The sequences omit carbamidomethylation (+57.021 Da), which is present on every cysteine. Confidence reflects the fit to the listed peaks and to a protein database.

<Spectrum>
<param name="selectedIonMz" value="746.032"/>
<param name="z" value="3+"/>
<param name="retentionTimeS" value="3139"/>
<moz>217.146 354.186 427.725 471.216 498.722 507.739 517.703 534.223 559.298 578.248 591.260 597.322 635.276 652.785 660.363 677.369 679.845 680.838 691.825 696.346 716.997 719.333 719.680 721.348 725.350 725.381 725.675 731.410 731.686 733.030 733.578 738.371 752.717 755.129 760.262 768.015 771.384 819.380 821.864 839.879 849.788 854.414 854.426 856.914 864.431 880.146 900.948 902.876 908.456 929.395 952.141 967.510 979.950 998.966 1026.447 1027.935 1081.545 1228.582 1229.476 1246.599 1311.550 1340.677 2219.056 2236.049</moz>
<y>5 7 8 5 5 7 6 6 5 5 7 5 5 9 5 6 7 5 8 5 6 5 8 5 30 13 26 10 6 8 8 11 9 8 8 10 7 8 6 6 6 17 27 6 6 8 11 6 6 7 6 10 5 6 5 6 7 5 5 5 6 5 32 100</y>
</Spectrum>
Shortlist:
- SKELTTEIDNNIEQISSYK with an aluminium ion in place of three protons (+23.958 Da); the site is not settled [40%]
Precursor neutral mass: 2235.074 Da
What each peak is: [(2236.05, "prec"), (854.43, "y7"), (725.38, "y6"), (967.51, "y8"), (691.83, "b12^2+"), (771.38, "b7-H2O"), (1081.55, "y9"), (354.19, "y6-H2O^2+"), (660.36, "b6"), (578.25, "b10^2+"), (597.32, "y5"), (559.30, "b5"), (635.28, "b11^2+")]

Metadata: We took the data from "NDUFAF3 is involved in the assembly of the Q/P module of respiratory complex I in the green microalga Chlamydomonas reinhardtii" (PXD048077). The material is from Chlamydomonas reinhardtii. Experimental condition: material: purified mitochondria; extract: immunoprecipitation eluate. Proteins were subjected to digestion with trypsin. Instrument | Q Exactive.